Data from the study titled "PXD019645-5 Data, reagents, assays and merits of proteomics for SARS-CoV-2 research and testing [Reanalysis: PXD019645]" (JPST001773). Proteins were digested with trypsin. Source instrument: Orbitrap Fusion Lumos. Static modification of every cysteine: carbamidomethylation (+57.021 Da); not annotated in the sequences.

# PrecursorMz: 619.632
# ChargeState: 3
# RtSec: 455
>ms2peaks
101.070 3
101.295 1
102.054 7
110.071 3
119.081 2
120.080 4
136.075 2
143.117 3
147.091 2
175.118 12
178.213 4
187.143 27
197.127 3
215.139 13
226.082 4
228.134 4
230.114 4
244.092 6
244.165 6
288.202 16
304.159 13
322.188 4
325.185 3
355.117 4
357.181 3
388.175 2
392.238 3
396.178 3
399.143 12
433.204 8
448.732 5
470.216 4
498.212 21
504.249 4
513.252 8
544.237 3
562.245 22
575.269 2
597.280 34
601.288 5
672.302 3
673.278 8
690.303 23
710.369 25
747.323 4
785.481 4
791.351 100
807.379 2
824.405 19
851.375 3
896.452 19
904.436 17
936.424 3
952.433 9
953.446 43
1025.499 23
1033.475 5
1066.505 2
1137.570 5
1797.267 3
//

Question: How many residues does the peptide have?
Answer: Number of residues: 15.

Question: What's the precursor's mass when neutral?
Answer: 1855.874 Da, which is the difference m/z − 1.00728 multiplied by 3.

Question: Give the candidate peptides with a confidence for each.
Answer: CTHVVINEITQEEER
Conf.: firm, 99%

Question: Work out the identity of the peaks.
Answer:
791.351	y6
953.446	b8
597.280	b5
187.143	internal IT-CO
710.369	b6
690.303	y5
562.245	y4
498.212	b4
824.405	b7
904.436	y7
304.159	y2
215.139	internal IT
175.118	y1
399.143	b3
433.204	y3
673.278	y5-NH3
102.054	imm E
244.092	internal NE
1033.475	y8
470.216	a4
226.082	internal NE-H2O
228.134	internal IN
230.114	internal TQ
544.237	y4-H2O
101.070	imm Q
396.178	y6 2+
936.424	b8-NH3
110.071	imm H
197.127	internal IT-H2O
807.379	b7-NH3

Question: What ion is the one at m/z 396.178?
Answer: That peak, m/z 396.178, is y6 2+: the last 6 residues (TQEEER), charge 2+.

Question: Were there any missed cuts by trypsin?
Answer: It has none.

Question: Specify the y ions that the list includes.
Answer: y1, y2, y3, y4, y5, y6, y7 and y8.